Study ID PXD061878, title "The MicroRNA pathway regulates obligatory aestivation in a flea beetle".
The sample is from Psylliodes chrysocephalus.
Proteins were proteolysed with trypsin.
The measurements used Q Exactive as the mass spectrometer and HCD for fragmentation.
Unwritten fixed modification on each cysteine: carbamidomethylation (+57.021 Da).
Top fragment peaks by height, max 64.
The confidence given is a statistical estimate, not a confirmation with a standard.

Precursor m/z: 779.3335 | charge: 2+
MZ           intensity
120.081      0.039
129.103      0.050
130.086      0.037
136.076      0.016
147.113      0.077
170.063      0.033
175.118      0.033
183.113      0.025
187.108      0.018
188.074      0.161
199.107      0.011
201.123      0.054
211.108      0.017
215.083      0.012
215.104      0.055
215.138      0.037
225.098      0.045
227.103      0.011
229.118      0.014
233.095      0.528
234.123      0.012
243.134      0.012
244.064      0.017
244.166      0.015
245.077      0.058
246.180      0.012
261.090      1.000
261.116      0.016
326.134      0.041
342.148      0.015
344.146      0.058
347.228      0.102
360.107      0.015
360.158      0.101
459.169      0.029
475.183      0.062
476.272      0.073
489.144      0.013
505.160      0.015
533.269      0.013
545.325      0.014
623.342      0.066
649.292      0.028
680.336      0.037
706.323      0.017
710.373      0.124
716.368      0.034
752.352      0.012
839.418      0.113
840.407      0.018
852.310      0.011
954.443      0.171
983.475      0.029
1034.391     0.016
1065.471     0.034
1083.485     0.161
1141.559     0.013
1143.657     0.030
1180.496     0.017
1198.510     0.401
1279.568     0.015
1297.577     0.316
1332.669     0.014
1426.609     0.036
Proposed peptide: MEVDEDESFETVK [0.99]
Mods: none
Formula: C65H100N14O28S
Calculated monoisotopic mass: 1556.6552 Da
Bonds covered: 12 of 12
Order not fixed by the main ion series: none
Fragment ions:
ion	m/z
imm. F	120.081
y1-18	129.103
y1-17	130.086
y1	147.113
int. TV-18	183.113
int. VD-28	187.108
int. TV	201.123
int. EV-18	211.108
int. VD	215.104
int. EV	229.118
a2	233.095
int. DE	245.077
y2	246.180
b2	261.090
int. EVD-18	326.134
b3-18	342.148
int. EVD	344.146
y3	347.228
b3	360.158
int. VDED	459.169
b4	475.183
y4	476.272
int. DEDE	489.144
y5	623.342
y11^2	649.292
y6	710.373
y7	839.418
y8	954.443
y9-18	1065.471
y9	1083.485
y10-18	1180.496
y10	1198.510
y11-18	1279.568
y11	1297.577
y12	1426.609